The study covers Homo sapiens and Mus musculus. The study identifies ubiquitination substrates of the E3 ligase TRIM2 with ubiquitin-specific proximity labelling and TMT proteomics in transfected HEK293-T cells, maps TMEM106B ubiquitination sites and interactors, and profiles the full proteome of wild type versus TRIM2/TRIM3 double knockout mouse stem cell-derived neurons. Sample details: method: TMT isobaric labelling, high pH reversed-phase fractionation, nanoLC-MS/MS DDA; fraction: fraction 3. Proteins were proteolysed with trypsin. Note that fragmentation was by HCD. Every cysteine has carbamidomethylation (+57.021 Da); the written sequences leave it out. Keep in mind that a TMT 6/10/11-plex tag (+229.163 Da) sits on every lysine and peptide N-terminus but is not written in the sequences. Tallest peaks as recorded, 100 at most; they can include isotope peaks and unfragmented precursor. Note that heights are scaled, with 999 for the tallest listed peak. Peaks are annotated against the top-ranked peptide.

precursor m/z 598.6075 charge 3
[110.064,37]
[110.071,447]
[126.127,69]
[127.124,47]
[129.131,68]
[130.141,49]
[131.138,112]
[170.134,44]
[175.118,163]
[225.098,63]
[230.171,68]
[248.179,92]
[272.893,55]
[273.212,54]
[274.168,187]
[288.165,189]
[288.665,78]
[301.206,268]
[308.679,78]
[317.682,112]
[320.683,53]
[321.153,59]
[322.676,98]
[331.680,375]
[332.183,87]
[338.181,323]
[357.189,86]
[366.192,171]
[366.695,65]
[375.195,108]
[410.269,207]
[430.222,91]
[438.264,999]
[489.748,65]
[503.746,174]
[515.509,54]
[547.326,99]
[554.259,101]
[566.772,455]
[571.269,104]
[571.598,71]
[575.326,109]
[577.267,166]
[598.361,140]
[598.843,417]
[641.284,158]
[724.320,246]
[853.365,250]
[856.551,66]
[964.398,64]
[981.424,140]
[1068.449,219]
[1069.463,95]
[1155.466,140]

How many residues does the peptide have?
13 residues in total.

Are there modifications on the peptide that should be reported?
Yes; oxidation on M8.

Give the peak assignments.
175.12 = y1+ | 338.18 = y2+ | 554.26 = y4+ | 641.28 = y5+ | 301.21 = b1+ | 438.26 = b2+ | 575.33 = b3+ | 288.17 = b3++ | 331.68 = b4++ | 375.20 = b5++ | 503.75 = b7++ | 577.27 = b8++ | 321.15 = y2-NH3+ | 724.32 = y6-CH4SO+ | 853.37 = y7-CH4SO+ | 981.42 = y8-CH4SO+ | 1068.45 = y9-CH4SO+ | 322.68 = b4-H2O++ | 366.19 = b5-H2O++ | 430.22 = b6-H2O++ | 273.21 = a1+ | 410.27 = a2+ | 547.33 = a3+ | 225.10 = internal-HS | 110.07 = immonium H | 230.17 = whole tag | 126.13 = reporter | 127.12 = reporter | 129.13 = reporter | 130.14 = reporter | 131.14 = reporter | 288.67 = b3++ isotope | 332.18 = b4++ isotope | 366.70 = b5-H2O++ isotope

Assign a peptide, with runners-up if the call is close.
AHHSSQEM(ox)SSEYR
Estimated confidence: secure